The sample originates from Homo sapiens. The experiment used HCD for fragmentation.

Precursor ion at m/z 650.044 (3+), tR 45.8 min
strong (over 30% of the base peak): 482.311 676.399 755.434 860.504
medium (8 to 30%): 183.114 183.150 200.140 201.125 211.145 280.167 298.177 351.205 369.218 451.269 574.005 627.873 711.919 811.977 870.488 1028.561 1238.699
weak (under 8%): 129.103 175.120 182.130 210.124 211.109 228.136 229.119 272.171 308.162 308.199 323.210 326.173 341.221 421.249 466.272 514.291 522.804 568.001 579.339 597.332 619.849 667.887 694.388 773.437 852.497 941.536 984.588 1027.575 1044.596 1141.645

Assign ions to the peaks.
175.120: y1
272.171: y2
482.311: y4
1044.596: y9
522.804: y9++
711.919: y13++
755.434: y14++
811.977: y15++
860.504: y16++
574.005: y16+++
229.119: b2
326.173: b3
597.332: b6
694.388: b7
627.873: b12++
676.399: b13++
1027.575: y9-NH3
514.291: y9-NH3++
211.109: b2-H2O
308.162: b3-H2O
421.249: b4-H2O
667.887: b13-NH3++
201.125: a2
298.177: a3
183.150: PL-CO internal
211.145: PL internal
308.199: PPL internal
369.218: PLSA internal
466.272: PLSAP internal

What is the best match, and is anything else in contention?
Q[+0.9840]VPLSAPPLPPRPDLPPR
Probability: 0.98